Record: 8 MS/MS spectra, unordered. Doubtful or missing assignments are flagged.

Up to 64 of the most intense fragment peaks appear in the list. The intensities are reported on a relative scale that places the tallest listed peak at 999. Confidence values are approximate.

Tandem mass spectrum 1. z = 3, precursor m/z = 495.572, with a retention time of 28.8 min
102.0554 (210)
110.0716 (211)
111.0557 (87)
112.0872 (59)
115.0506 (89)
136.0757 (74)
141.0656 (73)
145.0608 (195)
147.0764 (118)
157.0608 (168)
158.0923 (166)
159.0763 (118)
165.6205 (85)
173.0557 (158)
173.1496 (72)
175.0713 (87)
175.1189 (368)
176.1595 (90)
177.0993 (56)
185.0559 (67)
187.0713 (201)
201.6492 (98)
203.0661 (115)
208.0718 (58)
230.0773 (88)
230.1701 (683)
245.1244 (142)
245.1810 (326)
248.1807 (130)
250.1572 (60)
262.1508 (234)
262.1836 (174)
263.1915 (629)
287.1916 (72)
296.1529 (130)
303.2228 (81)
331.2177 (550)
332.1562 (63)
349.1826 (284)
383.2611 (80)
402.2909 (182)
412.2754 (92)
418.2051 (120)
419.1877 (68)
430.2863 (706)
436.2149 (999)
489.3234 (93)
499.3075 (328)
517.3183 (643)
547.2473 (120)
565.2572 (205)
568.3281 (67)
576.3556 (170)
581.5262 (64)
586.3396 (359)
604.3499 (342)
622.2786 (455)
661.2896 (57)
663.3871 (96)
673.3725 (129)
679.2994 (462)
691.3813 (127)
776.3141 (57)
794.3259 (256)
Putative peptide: [+229.1629]-TVSSSN[+0.9840]GGESSSR
Estimated probability: 95%
Mods: a TMT 6/10/11-plex tag on the N-terminus and deamidation on N6
Theoretical neutral mass: 1483.6953 Da
Share of listed intensity explained: 80%
Bond coverage: 12 of 12
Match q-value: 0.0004
Stretches of unproven order: none
Peak identities: 175.1189 = y1, 262.1508 = y2, 349.1826 = y3, 436.2149 = y4, 565.2572 = y5, 622.2786 = y6, 679.2994 = y7, 794.3259 = y8, 331.2177 = b1, 430.2863 = b2, 517.3183 = b3, 604.3499 = b4, 691.3813 = b5, 158.0923 = y1-NH3, 245.1244 = y2-NH3, 332.1562 = y3-NH3, 418.2051 = y4-H2O, 419.1877 = y4-NH3, 547.2473 = y5-H2O, 661.2896 = y7-H2O, 776.3141 = y8-H2O, 412.2754 = b2-H2O, 499.3075 = b3-H2O, 586.3396 = b4-H2O, 673.3725 = b5-H2O, 303.2228 = a1, 402.2909 = a2, 489.3234 = a3, 576.3556 = a4, 663.3871 = a5, 115.0506 = internal GG, 145.0608 = internal N[+0.9840]G-CO, 147.0764 = internal SS-CO, 157.0608 = internal SS-H2O, 159.0763 = internal GE-CO, 173.0557 = internal N[+0.9840]G, 175.0713 = internal SS, 185.0559 = internal SN[+0.9840]-H2O, 187.0713 = internal GE, 203.0661 = internal SN[+0.9840], 230.0773 = internal N[+0.9840]GG, 102.0554 = imm E, 112.0872 = imm R-NH3, 230.1701 = cleaved tag

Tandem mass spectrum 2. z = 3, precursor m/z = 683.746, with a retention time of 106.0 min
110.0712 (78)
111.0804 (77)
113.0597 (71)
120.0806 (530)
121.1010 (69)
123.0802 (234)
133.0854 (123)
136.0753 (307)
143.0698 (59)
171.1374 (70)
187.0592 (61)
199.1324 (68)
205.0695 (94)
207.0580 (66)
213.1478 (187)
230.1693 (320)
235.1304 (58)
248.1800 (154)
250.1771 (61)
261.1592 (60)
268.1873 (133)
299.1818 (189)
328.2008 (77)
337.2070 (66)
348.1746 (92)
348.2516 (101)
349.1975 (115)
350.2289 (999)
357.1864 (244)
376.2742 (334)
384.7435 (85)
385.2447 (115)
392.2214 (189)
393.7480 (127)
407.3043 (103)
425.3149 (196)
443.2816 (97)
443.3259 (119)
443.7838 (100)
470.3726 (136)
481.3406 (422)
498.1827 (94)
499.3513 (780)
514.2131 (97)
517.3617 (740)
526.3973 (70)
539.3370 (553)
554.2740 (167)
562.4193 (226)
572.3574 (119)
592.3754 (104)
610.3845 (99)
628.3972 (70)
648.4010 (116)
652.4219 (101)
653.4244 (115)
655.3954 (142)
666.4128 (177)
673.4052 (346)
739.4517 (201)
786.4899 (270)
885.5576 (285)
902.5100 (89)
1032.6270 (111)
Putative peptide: [+229.1629]-TIQTIVFLYSLYK[+229.1629] as its M+2 isotope
Estimated probability: 99%
Mods: a TMT 6/10/11-plex tag on the N-terminus and a TMT 6/10/11-plex tag on K13
Theoretical neutral mass: 2046.2171 Da
Share of listed intensity explained: 32%
Bond coverage: 10 of 12
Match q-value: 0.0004
Stretches of unproven order: T1-Q3
Peak identities: 376.2742 = y1, 539.3370 = y2, 652.4219 = y3, 739.4517 = y4, 902.5100 = y5, 572.3574 = b3, 673.4052 = b4, 786.4899 = b5, 885.5576 = b6, 1032.6270 = b7, 655.3954 = b4-H2O, 120.0806 = imm F, 136.0753 = imm Y, 230.1693 = cleaved tag, 653.4244 = y3 13C

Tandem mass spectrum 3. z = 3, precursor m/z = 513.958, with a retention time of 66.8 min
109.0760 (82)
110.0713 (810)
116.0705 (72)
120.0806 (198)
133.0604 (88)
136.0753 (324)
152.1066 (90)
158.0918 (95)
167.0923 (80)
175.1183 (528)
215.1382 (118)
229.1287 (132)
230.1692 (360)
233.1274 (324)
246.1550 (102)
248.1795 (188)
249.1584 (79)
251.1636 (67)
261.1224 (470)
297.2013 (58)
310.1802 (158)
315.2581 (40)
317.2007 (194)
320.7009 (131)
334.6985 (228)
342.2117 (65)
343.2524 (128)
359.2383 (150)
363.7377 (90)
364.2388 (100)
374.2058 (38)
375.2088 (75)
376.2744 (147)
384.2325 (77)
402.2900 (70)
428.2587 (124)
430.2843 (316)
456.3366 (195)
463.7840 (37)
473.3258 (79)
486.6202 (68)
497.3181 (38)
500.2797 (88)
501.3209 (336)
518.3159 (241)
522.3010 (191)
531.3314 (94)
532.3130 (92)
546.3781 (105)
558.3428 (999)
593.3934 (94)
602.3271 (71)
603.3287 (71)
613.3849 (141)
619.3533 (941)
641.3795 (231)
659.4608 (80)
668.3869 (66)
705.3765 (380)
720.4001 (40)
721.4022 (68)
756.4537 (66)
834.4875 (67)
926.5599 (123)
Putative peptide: [+229.1629]-SLAGM[+15.9949]LTPYIAR as its M+2 isotope
Estimated probability: 99%
Mods: a TMT 6/10/11-plex tag on the N-terminus and oxidation on M5
Theoretical neutral mass: 1536.8537 Da
Share of listed intensity explained: 60%
Bond coverage: 11 of 11
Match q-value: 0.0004
Stretches of unproven order: none
Peak identities: 175.1183 = y1, 246.1550 = y2, 359.2383 = y3, 522.3010 = y4, 619.3533 = y5, 310.1802 = y5²⁺, 720.4001 = y6, 317.2007 = b1, 430.2843 = b2, 501.3209 = b3, 558.3428 = b4, 705.3765 = b5, 158.0918 = y1-NH3, 229.1287 = y2-NH3, 342.2117 = y3-NH3, 602.3271 = y5-NH3, 641.3795 = b5-CH4SO, 402.2900 = a2, 473.3258 = a3, 215.1382 = internal LT, 233.1274 = internal PY-CO, 261.1224 = internal PY, 374.2058 = internal PYI, 136.0753 = imm Y, 230.1692 = cleaved tag, 603.3287 = y5-NH3 13C, 721.4022 = y6 13C

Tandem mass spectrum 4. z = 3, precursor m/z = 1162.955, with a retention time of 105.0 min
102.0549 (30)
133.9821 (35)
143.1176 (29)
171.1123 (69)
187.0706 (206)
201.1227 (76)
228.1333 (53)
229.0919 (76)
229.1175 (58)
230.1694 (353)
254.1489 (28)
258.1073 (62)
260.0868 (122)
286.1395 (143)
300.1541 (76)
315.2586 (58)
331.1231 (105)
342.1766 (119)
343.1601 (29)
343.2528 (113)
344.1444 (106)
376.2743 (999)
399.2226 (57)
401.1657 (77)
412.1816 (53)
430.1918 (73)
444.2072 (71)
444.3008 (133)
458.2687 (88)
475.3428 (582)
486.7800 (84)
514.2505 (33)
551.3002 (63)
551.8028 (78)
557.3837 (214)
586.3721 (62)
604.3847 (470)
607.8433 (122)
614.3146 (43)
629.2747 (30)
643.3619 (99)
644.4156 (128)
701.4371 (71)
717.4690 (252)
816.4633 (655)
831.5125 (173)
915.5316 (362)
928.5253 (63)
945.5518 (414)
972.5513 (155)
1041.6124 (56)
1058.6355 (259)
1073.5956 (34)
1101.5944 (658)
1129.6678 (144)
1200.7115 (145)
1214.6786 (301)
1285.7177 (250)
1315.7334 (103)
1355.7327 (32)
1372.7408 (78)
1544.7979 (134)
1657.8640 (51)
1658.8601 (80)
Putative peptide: [+229.1629]-LTLSGDVGELASGDLGLDDLDAALNNLEVK[+229.1629] as its M+1 isotope
Estimated probability: 99%
Mods: a TMT 6/10/11-plex tag on the N-terminus and a TMT 6/10/11-plex tag on K30
Theoretical neutral mass: 3484.8554 Da
Share of listed intensity explained: 91%
Bond coverage: 25 of 29
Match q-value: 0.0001
Stretches of unproven order: G13-D14, G16-L17, D18-L20
Peak identities: 376.2743 = y1, 475.3428 = y2, 604.3847 = y3, 717.4690 = y4, 831.5125 = y5, 945.5518 = y6, 1058.6355 = y7, 1129.6678 = y8, 1200.7115 = y9, 1315.7334 = y10, 1658.8601 = y13, 343.2528 = b1, 444.3008 = b2, 557.3837 = b3, 644.4156 = b4, 701.4371 = b5, 816.4633 = b6, 915.5316 = b7, 972.5513 = b8, 1101.5944 = b9, 1214.6786 = b10, 1285.7177 = b11, 1372.7408 = b12, 1544.7979 = b14, 1657.8640 = b15, 586.3721 = y3-H2O, 928.5253 = y6-NH3, 1041.6124 = y7-NH3, 315.2586 = a1, 1073.5956 = a9, 143.1176 = internal LG-CO, 171.1123 = internal LG, 187.0706 = internal GE, 201.1227 = internal LS, 228.1333 = internal LN, 229.0919 = internal NN, 229.1175 = internal DL, 258.1073 = internal DAA, 260.0868 = internal SGD, 286.1395 = internal VGE, 300.1541 = internal GEL, 331.1231 = internal ASGD, 342.1766 = internal LNN, 343.1601 = internal GDLG, 344.1444 = internal LDD, 399.2226 = internal VGEL, 401.1657 = internal DVGE, 102.0549 = imm E, 230.1694 = cleaved tag

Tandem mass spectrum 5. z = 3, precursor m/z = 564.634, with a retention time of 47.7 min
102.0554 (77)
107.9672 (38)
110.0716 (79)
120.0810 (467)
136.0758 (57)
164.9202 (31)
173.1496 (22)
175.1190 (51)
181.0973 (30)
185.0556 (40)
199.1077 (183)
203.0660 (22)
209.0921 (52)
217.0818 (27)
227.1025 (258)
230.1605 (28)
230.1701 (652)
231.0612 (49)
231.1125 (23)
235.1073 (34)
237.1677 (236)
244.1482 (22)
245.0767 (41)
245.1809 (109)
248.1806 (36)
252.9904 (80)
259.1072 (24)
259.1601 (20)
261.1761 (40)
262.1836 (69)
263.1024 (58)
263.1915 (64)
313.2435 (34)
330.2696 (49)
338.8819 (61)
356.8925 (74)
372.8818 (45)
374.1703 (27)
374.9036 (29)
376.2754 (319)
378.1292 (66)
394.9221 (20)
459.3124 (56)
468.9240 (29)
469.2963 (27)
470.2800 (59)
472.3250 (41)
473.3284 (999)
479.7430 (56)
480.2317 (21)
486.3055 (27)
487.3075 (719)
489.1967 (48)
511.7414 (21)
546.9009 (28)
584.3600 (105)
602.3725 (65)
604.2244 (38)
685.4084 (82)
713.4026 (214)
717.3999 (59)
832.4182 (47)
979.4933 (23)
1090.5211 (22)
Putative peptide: K[+229.1629]EPEFDDEPK[+229.1629]
Estimated probability: 95%
Mods: a TMT 6/10/11-plex tag on K1 and a TMT 6/10/11-plex tag on K10
Theoretical neutral mass: 1690.8820 Da
Share of listed intensity explained: 80%
Bond coverage: 8 of 9
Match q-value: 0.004
Stretches of unproven order: K1-E2
Peak identities: 376.2754 = y1, 473.3284 = y2, 237.1677 = y2²⁺, 602.3725 = y3, 717.3999 = y4, 832.4182 = y5, 979.4933 = y6, 487.3075 = b2, 584.3600 = b3, 713.4026 = b4, 1090.5211 = b7, 469.2963 = b2-H2O, 470.2800 = b2-NH3, 479.7430 = b6-NH3²⁺, 330.2696 = a1, 459.3124 = a2, 685.4084 = a4, 199.1077 = internal EP-CO, 203.0660 = internal DD-CO, 209.0921 = internal EP-H2O, 217.0818 = internal DE-CO, 227.1025 = internal EP, 231.0612 = internal DD, 235.1073 = internal FD-CO, 245.0767 = internal DE, 263.1024 = internal FD, 374.1703 = internal PEF, 378.1292 = internal FDD, 489.1967 = internal PEFD, 604.2244 = internal PEFDD, 102.0554 = imm E, 120.0810 = imm F, 230.1701 = cleaved tag

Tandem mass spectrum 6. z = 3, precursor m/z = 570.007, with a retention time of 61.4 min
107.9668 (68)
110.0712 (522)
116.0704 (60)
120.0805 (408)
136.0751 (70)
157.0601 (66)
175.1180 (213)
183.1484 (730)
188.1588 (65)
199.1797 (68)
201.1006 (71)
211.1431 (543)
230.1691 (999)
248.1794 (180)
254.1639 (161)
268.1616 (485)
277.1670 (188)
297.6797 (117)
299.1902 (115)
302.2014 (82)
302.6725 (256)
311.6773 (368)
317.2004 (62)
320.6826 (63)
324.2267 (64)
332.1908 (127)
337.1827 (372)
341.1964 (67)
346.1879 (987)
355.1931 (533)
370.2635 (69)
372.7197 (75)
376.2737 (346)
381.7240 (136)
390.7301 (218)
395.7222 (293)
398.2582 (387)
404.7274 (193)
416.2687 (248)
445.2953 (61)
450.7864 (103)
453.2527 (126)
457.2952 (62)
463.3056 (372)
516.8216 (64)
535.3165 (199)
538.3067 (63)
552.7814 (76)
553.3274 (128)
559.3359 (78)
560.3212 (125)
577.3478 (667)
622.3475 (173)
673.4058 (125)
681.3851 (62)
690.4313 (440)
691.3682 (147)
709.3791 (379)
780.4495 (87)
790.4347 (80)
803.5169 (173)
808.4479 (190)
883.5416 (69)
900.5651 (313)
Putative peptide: no confident match

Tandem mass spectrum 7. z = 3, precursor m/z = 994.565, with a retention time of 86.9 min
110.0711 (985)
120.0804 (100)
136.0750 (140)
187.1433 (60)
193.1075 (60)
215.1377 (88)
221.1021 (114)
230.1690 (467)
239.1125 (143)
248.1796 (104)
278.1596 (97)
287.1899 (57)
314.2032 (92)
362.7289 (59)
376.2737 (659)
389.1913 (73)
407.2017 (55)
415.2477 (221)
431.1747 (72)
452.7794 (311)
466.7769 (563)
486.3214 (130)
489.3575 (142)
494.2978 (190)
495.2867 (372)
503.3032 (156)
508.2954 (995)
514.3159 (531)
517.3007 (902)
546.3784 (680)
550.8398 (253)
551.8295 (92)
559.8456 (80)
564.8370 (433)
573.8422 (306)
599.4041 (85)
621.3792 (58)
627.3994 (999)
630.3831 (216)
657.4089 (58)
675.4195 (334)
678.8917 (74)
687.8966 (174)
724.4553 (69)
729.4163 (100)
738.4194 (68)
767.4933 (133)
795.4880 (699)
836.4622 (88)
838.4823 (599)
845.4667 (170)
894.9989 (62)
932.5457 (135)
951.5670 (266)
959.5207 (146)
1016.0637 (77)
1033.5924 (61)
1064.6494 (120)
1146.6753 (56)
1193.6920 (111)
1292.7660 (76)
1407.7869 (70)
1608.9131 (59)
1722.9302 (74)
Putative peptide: [+229.1629]-GQVLPAHTLLN[+0.9840]TVDVELIYEGIK[+229.1629]
Estimated probability: 99%
Mods: a TMT 6/10/11-plex tag on the N-terminus, deamidation on N11 and a TMT 6/10/11-plex tag on K23
Theoretical neutral mass: 2980.6891 Da
Share of listed intensity explained: 86%
Bond coverage: 22 of 22
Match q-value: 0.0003
Stretches of unproven order: none
Peak identities: 376.2737 = y1, 489.3575 = y2, 546.3784 = y3, 675.4195 = y4, 838.4823 = y5, 951.5670 = y6, 1064.6494 = y7, 1193.6920 = y8, 1292.7660 = y9, 1407.7869 = y10, 1722.9302 = y13, 287.1899 = b1, 415.2477 = b2, 514.3159 = b3, 627.3994 = b4, 724.4553 = b5, 795.4880 = b6, 932.5457 = b7, 466.7769 = b7²⁺, 1033.5924 = b8, 517.3007 = b8²⁺, 1146.6753 = b9, 573.8422 = b9²⁺, 630.3831 = b10²⁺, 687.8966 = b11²⁺, 738.4194 = b12²⁺, 845.4667 = b14²⁺, 894.9989 = b15²⁺, 959.5207 = b16²⁺, 1016.0637 = b17²⁺, 657.4089 = y4-H2O, 508.2954 = b8-H2O²⁺, 564.8370 = b9-H2O²⁺, 621.3792 = b10-H2O²⁺, 678.8917 = b11-H2O²⁺, 729.4163 = b12-H2O²⁺, 836.4622 = b14-H2O²⁺, 486.3214 = a3, 599.4041 = a4, 767.4933 = a6, 187.1433 = internal TL-CO, 215.1377 = internal TL, 221.1021 = internal HT-H2O, 239.1125 = internal HT, 407.2017 = internal PAHT, 431.1747 = internal N[+0.9840]TVD, 110.0711 = imm H, 136.0750 = imm Y, 230.1690 = cleaved tag

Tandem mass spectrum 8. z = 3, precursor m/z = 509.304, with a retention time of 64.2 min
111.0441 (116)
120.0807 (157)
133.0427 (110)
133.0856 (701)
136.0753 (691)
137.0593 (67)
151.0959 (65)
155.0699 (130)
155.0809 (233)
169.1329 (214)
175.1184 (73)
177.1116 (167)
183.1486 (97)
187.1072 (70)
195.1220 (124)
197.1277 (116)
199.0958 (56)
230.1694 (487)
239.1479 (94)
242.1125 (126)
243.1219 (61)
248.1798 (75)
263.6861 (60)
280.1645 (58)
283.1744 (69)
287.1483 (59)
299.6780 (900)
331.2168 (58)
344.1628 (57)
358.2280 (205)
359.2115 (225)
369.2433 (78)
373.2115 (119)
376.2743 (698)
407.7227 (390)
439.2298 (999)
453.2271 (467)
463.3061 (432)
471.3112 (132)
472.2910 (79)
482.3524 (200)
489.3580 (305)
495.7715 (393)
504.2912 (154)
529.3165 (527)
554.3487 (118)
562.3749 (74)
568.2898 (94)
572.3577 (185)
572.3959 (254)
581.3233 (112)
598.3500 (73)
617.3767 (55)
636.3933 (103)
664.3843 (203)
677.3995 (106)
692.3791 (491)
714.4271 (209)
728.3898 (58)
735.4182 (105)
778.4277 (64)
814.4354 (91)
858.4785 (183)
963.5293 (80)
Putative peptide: [+229.1629]-QLTYLDVSK[+229.1629] as its M+1 isotope
Estimated probability: 99%
Mods: a TMT 6/10/11-plex tag on the N-terminus and a TMT 6/10/11-plex tag on K9
Theoretical neutral mass: 1523.8965 Da
Share of listed intensity explained: 25%
Bond coverage: 8 of 8
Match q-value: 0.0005
Stretches of unproven order: none
Peak identities: 376.2743 = y1, 463.3061 = y2, 562.3749 = y3, 677.3995 = y4, 358.2280 = b1, 471.3112 = b2, 572.3577 = b3, 735.4182 = b4, 963.5293 = b6, 554.3487 = b3-H2O, 136.0753 = imm Y, 230.1694 = cleaved tag

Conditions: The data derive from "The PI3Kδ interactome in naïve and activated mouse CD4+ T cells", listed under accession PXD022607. The sample analysed here came from Mus musculus. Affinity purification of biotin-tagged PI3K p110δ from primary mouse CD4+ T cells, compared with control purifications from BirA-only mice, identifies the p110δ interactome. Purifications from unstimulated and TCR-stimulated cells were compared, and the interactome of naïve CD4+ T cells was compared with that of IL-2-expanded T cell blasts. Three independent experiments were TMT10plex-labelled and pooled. Sample conditions: material: CD4+ T cell blasts; extract: streptavidin affinity purification; mixed: p110δ-AviTag vs control pull-down, unstimulated vs TCR-stimulated. Digestion enzyme: trypsin. Run on Q Exactive Plus, fragmented with HCD.